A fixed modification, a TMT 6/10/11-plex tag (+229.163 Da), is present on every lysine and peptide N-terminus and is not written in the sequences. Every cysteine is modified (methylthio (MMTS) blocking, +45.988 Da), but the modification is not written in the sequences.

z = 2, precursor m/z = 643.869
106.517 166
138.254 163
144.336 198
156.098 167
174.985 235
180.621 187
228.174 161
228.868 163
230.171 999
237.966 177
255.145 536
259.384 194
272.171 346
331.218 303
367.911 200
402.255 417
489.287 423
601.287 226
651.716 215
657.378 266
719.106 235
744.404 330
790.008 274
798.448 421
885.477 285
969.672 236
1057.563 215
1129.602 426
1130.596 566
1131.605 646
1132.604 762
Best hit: TASPASVTAPR
Confidence in the match: 0.99
Modifications: only the fixed ones; Monoisotopic mass: 1285.7193 Da; Share of listed intensity explained: 43%; Cleavages seen: 6 of 10; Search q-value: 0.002; Precursor neutral mass: 1285.723 Da; Termini: one end was not made by the enzyme
Fragment annotation: 230.17 [cleaved tag]; 255.15 [y2-NH3]; 272.17 [y2]; 331.22 [b1]; 402.26 [b2]; 489.29 [b3]; 657.38 [b5]; 744.40 [b6]; 798.45 [y8]; 885.48 [y9]

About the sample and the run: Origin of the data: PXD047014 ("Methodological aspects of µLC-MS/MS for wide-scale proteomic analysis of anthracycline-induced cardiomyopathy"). The analysed material came from Oryctolagus cuniculus. Sample details: strain: New Zealand White; material: left ventricular myocardium; tmt channels: daunorubicin-treated and saline control, 3 animals each. The sample was digested using trypsin. Precursors were fragmented using HCD; instrument: Q Exactive.